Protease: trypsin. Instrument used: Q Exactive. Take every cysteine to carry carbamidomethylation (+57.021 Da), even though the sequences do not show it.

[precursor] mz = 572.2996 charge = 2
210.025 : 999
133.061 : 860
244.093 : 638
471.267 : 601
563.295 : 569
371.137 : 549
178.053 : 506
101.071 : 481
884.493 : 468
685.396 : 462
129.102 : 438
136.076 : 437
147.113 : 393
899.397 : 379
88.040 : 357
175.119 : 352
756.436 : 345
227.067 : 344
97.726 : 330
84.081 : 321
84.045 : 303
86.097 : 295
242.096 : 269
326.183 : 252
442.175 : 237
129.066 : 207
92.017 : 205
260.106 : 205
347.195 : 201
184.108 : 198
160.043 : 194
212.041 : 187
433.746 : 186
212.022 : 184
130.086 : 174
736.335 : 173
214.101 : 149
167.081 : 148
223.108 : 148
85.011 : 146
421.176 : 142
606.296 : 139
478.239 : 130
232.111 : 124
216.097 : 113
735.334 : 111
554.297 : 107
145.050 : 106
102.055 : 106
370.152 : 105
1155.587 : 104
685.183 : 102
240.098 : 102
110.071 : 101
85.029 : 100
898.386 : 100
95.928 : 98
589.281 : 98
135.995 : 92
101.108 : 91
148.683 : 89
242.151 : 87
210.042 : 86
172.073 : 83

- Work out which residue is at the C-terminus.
  Arginine [R].

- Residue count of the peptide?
  Residues: 10.

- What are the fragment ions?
  84.045: Q-NH3 immonium, 86.097: L/I immonium, 101.071: a1, 175.119: y1, 232.111: a2, 242.096: b2-H2O, 260.106: b2, 370.152: b3-H2O, 371.137: b3-NH3, 433.746: y8-H2O^2+, 442.175: b4-NH3, 471.267: y4, 563.295: precursor-H2O^2+, 685.396: y6, 756.436: y7, 884.493: y8

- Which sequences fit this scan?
    QMQALTPAQR | 99%

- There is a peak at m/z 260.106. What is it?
  The m/z 260.106 peak is b2, meaning the first 2 residues (QM), charge 1+.